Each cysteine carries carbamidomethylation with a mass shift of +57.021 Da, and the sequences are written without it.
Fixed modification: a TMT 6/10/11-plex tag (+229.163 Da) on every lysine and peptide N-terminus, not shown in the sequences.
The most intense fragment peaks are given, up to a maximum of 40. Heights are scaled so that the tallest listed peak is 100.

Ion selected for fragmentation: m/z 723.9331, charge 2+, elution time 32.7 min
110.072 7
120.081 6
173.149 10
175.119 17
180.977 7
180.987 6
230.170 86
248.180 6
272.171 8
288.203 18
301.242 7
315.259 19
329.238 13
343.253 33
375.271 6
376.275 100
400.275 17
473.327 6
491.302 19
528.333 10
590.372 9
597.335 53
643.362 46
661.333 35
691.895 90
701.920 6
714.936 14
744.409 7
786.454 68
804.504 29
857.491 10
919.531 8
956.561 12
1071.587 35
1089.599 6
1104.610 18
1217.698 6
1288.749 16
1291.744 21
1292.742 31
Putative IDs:
1. LGQDTLVDK, 0.99
Modified residues: only the fixed ones; Chemical formula: C58[13C]8H113N13[15N]2O20; Error: +1.5 ppm; Intensity explained: 50%; Bonds covered: 8 of 8; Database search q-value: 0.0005; Protein match: Large ribosomal subunit protein bL35 (rpmI, A0A6P1ZNS5); Order taken from the database: none
Fragment matches: 376.275 [y1]; 491.302 [y2]; 590.372 [y3]; 804.504 [y5]; 919.531 [y6]; 1104.610 [y8]; 343.253 [b1]; 400.275 [b2]; 528.333 [b3]; 643.362 [b4]; 744.409 [b5]; 857.491 [b6]; 956.561 [b7]; 1071.587 [b8]; 315.259 [a1]; 230.170 [tag ion]

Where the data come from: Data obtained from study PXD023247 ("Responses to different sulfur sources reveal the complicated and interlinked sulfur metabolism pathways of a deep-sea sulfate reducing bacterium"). Taxon: Oceanidesulfovibrio marinus. The sample: run type: fraction series; strain: CS1; material: cells. Proteolysis: trypsin. Acquired on Q Exactive Plus with HCD.